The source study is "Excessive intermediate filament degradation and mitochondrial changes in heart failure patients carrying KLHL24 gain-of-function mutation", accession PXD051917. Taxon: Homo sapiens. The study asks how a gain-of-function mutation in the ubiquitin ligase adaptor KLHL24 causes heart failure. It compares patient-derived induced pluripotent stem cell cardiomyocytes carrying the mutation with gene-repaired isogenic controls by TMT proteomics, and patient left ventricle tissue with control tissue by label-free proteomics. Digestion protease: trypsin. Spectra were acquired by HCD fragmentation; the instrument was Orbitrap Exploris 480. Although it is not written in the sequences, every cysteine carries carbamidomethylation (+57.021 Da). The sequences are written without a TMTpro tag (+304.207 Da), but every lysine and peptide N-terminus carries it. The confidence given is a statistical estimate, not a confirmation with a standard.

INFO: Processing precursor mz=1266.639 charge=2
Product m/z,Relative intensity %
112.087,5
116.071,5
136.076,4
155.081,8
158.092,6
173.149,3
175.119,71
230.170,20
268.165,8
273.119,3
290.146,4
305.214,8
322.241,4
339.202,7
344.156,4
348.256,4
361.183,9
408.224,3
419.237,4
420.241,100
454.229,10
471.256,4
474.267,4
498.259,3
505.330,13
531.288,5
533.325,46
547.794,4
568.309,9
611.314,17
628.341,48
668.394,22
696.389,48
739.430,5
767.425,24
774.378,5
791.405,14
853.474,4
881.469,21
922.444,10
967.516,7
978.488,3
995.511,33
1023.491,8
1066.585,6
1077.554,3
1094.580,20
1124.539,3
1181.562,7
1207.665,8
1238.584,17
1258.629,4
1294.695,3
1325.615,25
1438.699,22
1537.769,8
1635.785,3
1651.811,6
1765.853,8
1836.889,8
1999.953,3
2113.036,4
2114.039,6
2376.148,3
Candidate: DLYANNVLSGGTTMYPGIADR
P(correct): 99%
Modified residues: only the fixed ones
Elemental formula: C104[13C]7H175N27[15N]2O36S
Explained intensity: 91%
Bonds covered: 20 of 20
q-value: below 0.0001
Stretches of unproven order: none
Interpreted peaks:
175.119 y1+
290.146 y2+
361.183 y3+
474.267 y4+
531.288 y5+
628.341 y6+
791.405 y7+
922.444 y8+
1023.491 y9+
1124.539 y10+
1181.562 y11+
1238.584 y12+
1325.615 y13+
1438.699 y14+
1537.769 y15+
1651.811 y16+
1765.853 y17+
1836.889 y18+
1999.953 y19+
2113.036 y20+
420.241 b1+
533.325 b2+
696.389 b3+
767.425 b4+
881.469 b5+
995.511 b6+
1094.580 b7+
1207.665 b8+
1294.695 b9+
158.092 y1-NH3+
273.119 y2-NH3+
344.156 y3-NH3+
611.314 y6-NH3+
774.378 y7-NH3+
978.488 b6-NH3+
1077.554 b7-NH3+
505.330 a2+
668.394 a3+
739.430 a4+
853.474 a5+
967.516 a6+
1066.585 a7+
155.081 internal PG
268.165 internal PGI
339.202 internal PGIA
454.229 internal PGIAD
112.087 imm. R-NH3
136.076 imm. Y
305.214 whole tag
2114.039 y20+ 13C